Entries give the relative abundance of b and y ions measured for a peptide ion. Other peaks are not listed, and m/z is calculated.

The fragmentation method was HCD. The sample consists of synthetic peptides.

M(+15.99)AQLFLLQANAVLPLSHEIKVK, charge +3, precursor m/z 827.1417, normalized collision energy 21
147.113 103 y1
219.080 340 b2
347.138 521 b3
460.222 375 b4
525.819 119 y9(2+)
607.291 169 b5
720.375 354 b6
724.435 84 y13(2+)
759.954 158 y14(2+)
823.983 466 y15(2+)
880.525 545 y16(2+)
937.067 534 y17(2+)
1010.601 999 y18(2+)
1050.631 189 y9
1067.143 529 y19(2+)
1131.173 316 y20(2+)
1217.635 131 b11

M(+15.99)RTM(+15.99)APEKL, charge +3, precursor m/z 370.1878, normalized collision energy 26
132.102 87 y1
152.576 13 b2(2+)
203.099 62 b3(2+)
243.650 326 y4(2+)
260.197 438 y2
276.617 361 b4(2+)
279.168 13 y5(2+)
304.144 63 b2
312.136 29 b5(2+)
352.686 21 y6(2+)
389.239 116 y3
405.191 330 b3
481.260 58 y8(2+)
486.292 999 y4
489.231 41 b8(2+)
552.227 370 b4
557.329 238 y5
623.264 110 b5
704.365 19 y6
849.359 28 b7

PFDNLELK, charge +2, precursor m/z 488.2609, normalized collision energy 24
147.113 280 y1
245.128 364 b2
260.197 588 y2
360.155 144 b3
389.239 66 y3
439.735 28 y7(2+)
474.198 76 b4
502.324 51 y4
587.282 94 b5
616.366 157 y5
716.325 278 b6
731.393 999 y6
829.409 69 b7
878.462 954 y7

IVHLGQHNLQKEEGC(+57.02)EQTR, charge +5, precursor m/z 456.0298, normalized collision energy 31
175.119 396 y1
213.160 160 b2
276.167 999 y2
350.219 399 b3
393.224 170 b7(2+)
404.225 804 y3
450.246 354 b8(2+)
463.303 72 b4
506.788 110 b9(2+)
509.607 49 b13(3+)
528.615 63 b14(3+)
533.268 345 y4
570.817 348 b10(2+)
648.383 76 b6
699.386 80 b12(2+)
792.418 63 b14(2+)

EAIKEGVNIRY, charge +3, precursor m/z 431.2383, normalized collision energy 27
182.081 80 y1
201.087 16 b2
226.137 9 y3(2+)
283.158 31 y4(2+)
332.692 20 y5(2+)
338.182 164 y2
451.266 279 y3
489.772 309 y8(2+)
546.314 126 y9(2+)
565.309 999 y4
581.833 35 y10(2+)
628.330 16 b6
664.378 36 y5
721.399 84 y6
850.442 148 y7
978.537 13 y8